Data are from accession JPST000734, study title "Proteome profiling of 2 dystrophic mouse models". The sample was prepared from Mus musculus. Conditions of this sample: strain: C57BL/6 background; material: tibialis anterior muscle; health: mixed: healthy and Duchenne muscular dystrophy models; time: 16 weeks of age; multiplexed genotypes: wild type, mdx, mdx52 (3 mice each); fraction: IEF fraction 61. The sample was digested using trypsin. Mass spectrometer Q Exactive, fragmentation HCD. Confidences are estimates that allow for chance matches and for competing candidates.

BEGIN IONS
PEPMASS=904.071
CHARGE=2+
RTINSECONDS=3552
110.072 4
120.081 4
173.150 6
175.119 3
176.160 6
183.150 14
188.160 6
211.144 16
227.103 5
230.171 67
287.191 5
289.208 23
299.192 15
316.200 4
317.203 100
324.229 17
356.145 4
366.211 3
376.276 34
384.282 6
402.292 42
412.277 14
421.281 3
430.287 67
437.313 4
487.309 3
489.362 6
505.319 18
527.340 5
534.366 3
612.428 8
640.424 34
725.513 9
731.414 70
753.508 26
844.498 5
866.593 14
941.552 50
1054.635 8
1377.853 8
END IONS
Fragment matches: 376.276: y1; 505.319: y2; 731.414: y4; 844.498: y5; 941.552: y6; 1054.635: y7; 1377.853: y10; 317.203: b1; 430.287: b2; 527.340: b3; 640.424: b4; 753.508: b5; 866.593: b6; 487.309: y2-H2O; 412.277: b2-H2O; 289.208: a1; 402.292: a2; 612.428: a4; 725.513: a5; 183.150: int(IP-CO); 211.144: int(IP); 227.103: int(PE); 324.229: int(IPL); 356.145: int(PEE); 421.281: int(LPLP); 437.313: int(IPLL); 534.366: int(PLLLP); 230.171: tag ion
Best hit: (+229.16)-SIPLLLPLPEEK(+229.16)
Estimated confidence: 99%
Mods: a TMT 6/10/11-plex tag on the N-terminus and a TMT 6/10/11-plex tag on K12 | Chemical formula: C80[13C]8H149N15[15N]2O22 | Intensity explained: 91% | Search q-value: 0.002 | Organism: Mus musculus